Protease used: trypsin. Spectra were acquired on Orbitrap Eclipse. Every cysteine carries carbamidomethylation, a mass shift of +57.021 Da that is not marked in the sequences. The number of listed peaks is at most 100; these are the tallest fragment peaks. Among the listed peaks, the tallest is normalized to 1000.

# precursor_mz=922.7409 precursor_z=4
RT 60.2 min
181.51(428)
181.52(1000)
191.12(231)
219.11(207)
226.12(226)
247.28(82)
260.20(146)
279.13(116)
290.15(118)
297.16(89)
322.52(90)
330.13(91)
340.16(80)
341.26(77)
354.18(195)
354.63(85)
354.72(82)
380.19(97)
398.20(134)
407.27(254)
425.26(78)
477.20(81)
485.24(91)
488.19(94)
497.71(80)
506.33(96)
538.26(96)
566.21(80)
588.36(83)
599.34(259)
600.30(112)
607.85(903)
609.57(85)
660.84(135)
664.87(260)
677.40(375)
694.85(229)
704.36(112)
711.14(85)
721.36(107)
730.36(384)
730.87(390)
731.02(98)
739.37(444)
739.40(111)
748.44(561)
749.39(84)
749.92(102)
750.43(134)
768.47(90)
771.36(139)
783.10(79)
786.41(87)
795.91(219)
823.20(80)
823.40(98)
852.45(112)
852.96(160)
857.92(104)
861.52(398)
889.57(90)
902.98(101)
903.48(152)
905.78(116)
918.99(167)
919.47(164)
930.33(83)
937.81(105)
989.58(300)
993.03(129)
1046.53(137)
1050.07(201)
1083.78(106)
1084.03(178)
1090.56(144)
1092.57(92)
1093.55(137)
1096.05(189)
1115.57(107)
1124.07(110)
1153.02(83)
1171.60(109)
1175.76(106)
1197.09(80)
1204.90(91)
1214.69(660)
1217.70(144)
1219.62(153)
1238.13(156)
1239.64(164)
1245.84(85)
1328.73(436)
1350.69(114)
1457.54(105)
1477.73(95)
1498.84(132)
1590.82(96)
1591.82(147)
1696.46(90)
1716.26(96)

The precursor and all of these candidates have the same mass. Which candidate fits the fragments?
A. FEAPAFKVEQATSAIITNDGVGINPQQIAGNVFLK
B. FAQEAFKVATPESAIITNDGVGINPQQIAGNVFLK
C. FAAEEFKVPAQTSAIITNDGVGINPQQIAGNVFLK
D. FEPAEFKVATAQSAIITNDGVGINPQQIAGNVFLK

Pick C, FAAEEFKVPAQTSAIITNDGVGINPQQIAGNVFLK. Matched b and y ions by option: 22 for A, 24 for B, 26 for C and 22 for D.

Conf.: 0.99
What each peak is: a2 191.12; b2 219.11; internal PQ 226.12; y2 260.20; b3 290.15; internal PAQ 297.16; internal AEE 330.13; internal NPQ 340.16; internal PQQ 354.18; internal PAQT 398.20; y3 407.27; internal AEEF 477.20; internal PAQTS 485.24; y4 506.33; y11-NH3^2 599.34; y11^2 607.85; y12^2 664.87; y6 677.40; b13-H2O^2 694.85; b14-H2O^2 730.36; b14-H2O^2 13C 730.87; b14^2 739.37; y7 748.44; y14^2 749.92; y14^2 13C 750.43; b15^2 795.91; b7 823.40; b16^2 852.45; b16^2 13C 852.96; y8 861.52; b17^2 902.98; b17^2 13C 903.48; y9 989.58; y19^2 993.03; b10 1090.56; b22-NH3^2 1115.57; b22^2 1124.07; b23-H2O^2 1171.60; y11 1214.69; y12 1328.73; b14 1477.73; y14 1498.84; b15 1590.82; b31^2 1591.82